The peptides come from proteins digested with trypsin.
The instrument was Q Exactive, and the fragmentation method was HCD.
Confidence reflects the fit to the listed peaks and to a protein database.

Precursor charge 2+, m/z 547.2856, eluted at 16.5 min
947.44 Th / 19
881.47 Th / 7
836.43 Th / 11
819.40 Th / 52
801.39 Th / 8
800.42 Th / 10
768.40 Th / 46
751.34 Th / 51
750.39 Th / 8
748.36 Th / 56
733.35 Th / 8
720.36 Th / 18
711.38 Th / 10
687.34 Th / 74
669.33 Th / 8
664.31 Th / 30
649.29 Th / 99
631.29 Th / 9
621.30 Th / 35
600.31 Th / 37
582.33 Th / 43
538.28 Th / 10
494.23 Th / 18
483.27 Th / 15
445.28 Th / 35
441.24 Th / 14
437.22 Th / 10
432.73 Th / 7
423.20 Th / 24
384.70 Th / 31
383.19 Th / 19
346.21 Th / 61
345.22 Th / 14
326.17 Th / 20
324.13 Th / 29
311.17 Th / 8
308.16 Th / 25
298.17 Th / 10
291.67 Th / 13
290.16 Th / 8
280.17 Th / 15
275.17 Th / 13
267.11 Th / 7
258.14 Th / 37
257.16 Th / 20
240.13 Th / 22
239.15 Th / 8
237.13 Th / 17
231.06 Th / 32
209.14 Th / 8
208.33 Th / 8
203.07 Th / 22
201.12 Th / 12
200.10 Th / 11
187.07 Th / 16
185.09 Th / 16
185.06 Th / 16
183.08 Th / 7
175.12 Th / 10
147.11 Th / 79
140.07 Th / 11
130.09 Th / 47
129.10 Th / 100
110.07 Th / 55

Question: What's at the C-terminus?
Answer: K, lysine.

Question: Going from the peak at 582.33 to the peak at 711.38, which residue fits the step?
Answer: The peaks are 129.05 apart, matching glutamate (E) with residue mass 129.04.

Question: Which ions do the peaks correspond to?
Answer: 110.07 [imm. H], 129.10 [y1-H2O], 130.09 [y1-NH3], 147.11 [y1], 185.09 [a2], 187.07 [int(GE)], 200.10 [int(AQ)], 209.14 [int(HV-CO)], 237.13 [int(HV)], 257.16 [y2-H2O], 258.14 [y2-NH3], 267.11 [int(EH)], 275.17 [y2], 291.67 [y5++], 298.17 [a3], 308.16 [b3-H2O], 324.13 [int(GEH)], 326.17 [b3], 346.21 [y3], 383.19 [b4], 384.70 [y7++], 423.20 [int(GEHV)], 432.73 [y8-NH3++], 437.22 [int(LGEH)], 441.24 [y8++], 445.28 [y4], 538.28 [p-H2O++], 582.33 [y5], 621.30 [a6], 631.29 [b6-H2O], 649.29 [b6], 711.38 [y6], 720.36 [a7], 748.36 [b7], 750.39 [y7-H2O], 768.40 [y7], 801.39 [b8-H2O], 819.40 [b8], 881.47 [y8]

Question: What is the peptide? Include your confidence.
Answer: (pyro)-QTLGEHVAQK 99%

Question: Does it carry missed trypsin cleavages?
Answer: No site was missed.

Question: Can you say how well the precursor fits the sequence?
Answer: Since the calculated m/z is 547.2855, the error works out to +0.3 ppm.

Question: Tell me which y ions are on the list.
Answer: y1, y2, y3, y4, y5, y6, y7 and y8.

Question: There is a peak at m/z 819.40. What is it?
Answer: m/z 819.40 is identified as b8, representing the first 8 residues (QTLGEHVA), charge 1+.